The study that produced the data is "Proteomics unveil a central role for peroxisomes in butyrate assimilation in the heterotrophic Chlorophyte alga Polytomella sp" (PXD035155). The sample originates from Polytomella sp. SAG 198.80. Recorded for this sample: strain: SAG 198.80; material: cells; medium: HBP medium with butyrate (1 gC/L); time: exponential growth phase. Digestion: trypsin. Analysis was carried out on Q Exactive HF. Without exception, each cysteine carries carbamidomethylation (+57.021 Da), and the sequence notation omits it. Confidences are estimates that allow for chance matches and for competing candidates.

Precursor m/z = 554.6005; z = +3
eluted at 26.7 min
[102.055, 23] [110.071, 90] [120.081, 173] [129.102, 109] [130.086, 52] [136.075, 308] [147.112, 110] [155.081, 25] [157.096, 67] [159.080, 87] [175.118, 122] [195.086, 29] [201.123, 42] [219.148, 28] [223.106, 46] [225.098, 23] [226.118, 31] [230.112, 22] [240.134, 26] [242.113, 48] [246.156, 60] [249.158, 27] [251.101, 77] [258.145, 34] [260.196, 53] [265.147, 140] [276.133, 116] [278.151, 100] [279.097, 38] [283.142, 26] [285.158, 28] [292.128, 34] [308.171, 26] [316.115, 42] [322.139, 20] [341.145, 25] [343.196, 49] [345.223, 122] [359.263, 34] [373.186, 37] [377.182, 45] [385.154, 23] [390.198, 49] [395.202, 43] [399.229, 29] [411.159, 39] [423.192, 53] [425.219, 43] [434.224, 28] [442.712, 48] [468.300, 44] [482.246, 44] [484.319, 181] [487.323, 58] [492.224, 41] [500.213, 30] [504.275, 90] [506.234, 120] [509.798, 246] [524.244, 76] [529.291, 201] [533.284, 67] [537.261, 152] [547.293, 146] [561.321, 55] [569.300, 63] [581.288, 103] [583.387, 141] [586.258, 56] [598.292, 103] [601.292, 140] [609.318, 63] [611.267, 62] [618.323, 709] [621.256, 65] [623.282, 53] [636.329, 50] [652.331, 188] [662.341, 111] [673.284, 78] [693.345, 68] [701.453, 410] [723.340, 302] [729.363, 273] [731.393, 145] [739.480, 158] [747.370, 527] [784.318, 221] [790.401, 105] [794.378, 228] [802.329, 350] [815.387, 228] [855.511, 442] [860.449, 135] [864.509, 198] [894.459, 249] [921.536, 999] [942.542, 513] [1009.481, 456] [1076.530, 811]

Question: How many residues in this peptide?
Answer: Length: 14 residues.

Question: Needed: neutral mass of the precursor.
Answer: Computed: 1660.780 Da. Method: (m/z − 1.00728) × 3.

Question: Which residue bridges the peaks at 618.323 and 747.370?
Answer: gap=129.047; residue=glutamate (E); residue mass=129.043

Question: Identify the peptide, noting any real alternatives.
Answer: YDLGHSEIEAW(+15.99)VAR
Conf.: good

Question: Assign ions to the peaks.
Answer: Imm-E = 102.055 | Imm-H = 110.071 | Imm-Y = 136.075 | y1+ = 175.118 | y2+ = 246.156 | a2+ = 251.101 | b2+ = 279.097 | int LGH = 308.171 | y3+ = 345.223 | int AW(+15.99)V = 373.186 | int LGHS = 395.202 | int GHSE = 411.159 | int DLGH = 423.192 | y4+ = 547.293 | b5+ = 586.258 | y10-H2O++ = 598.292 | y5+ = 618.323 | b6+ = 673.284 | y6-H2O+ = 729.363 | y6+ = 747.370 | b7-H2O+ = 784.318 | b7+ = 802.329 | y7+ = 860.449 | y9+ = 1076.530